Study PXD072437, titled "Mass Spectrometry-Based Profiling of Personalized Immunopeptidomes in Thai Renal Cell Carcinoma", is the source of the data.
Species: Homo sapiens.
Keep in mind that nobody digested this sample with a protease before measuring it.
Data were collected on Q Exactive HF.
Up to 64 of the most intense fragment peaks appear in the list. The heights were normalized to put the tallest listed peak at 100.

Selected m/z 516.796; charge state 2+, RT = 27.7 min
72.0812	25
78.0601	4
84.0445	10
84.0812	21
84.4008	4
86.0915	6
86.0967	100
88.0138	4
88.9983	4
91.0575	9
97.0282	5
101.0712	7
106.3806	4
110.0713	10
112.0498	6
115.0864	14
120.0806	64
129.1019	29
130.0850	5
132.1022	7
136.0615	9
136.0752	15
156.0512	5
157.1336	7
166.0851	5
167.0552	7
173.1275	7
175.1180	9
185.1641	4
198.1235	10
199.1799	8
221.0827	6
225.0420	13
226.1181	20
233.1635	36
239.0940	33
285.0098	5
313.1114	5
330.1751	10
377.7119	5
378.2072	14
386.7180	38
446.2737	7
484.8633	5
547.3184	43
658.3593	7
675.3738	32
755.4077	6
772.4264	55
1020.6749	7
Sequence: FLPQTARSL
Estimated probability: 99%
Modified residues: none | Theoretical neutral mass: 1031.5764 Da | Intensity explained: 59% | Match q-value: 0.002 | From protein: Ubiquitin-associated and SH3 domain-containing protein A (UBASH3A, P57075) | Organism: Homo sapiens | Precursor neutral mass: 1031.577 Da | Order taken from the database: F1-L2, R7-S8
Peak labels: 132.1022 = y1, 446.2737 = y4, 547.3184 = y5, 675.3738 = y6, 772.4264 = y7, 386.7180 = y7 2+, 658.3593 = b6, 755.4077 = y7-NH3, 377.7119 = y7-H2O 2+, 378.2072 = y7-NH3 2+, 233.1635 = a2, 198.1235 = internal PQ-CO, 226.1181 = internal PQ, 84.0445 = immonium Q-NH3, 86.0967 = immonium L/I, 101.0712 = immonium Q, 120.0806 = immonium F